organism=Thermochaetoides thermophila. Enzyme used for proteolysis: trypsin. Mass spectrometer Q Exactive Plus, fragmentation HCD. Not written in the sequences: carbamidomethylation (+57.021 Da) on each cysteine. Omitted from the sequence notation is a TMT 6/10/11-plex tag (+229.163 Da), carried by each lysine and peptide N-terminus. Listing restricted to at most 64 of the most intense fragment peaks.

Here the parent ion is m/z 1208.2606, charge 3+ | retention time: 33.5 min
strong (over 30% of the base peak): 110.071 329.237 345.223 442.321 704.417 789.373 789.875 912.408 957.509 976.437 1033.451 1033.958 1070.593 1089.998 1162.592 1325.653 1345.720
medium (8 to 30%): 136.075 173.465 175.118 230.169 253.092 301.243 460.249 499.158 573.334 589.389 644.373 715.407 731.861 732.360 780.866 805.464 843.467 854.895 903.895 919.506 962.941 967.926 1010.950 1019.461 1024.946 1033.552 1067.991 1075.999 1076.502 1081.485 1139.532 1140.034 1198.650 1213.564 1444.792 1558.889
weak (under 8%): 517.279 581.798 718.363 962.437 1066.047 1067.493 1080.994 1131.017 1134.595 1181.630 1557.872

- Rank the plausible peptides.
  VIFDTNNEYHDMDQNLVFQLNQAAIDGIR, 0.99

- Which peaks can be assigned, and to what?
  y1 (175.12); y3 (345.22); y4 (460.25); y5 (573.33); y6 (644.37); y7 (715.41); y8 (843.47); y9 (957.51); y10 (1070.59); y11 (1198.65); y12 (1345.72); y13 (1444.79); y14 (1557.87); b1 (329.24); b2 (442.32); b3 (589.39); b4 (704.42); b5 (805.46); b6 (919.51); b7 (1033.55); b8 (1162.59); b9 (1325.65); b10(2+) (731.86); b11(2+) (789.37); b12(2+) (854.90); b13(2+) (912.41); b14(2+) (976.44); b15(2+) (1033.45); b16(2+) (1090.00); b17(2+) (1139.53); y11-NH3 (1181.63); b11-NH3(2+) (780.87); b13-NH3(2+) (903.90); b14-NH3(2+) (967.93); b15-NH3(2+) (1024.95); b16-H2O(2+) (1080.99); b16-NH3(2+) (1081.49); b17-NH3(2+) (1131.02); a1 (301.24); a8 (1134.60); int(HD) (253.09); int(HDMD) (499.16); immonium H (110.07); immonium Y (136.08); whole tag (230.17); b10(2+)+i (732.36); b11(2+)+i (789.88); b15(2+)+i (1033.96); b17(2+)+i (1140.03); y14+i (1558.89)